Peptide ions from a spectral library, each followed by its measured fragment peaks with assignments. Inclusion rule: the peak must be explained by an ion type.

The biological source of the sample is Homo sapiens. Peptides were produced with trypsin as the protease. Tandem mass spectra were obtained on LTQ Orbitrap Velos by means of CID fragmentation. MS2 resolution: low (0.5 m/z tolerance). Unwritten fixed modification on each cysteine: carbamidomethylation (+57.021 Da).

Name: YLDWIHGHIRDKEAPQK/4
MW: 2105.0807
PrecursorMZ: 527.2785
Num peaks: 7
249.13 8 a2
572.59 12 y14^3 or y5
610.92 100 y15^3
640.09 5 y11^2
648.54 24 y16^3
708.62 5 y12^2
765.22 2 y13^2
Confidence: secure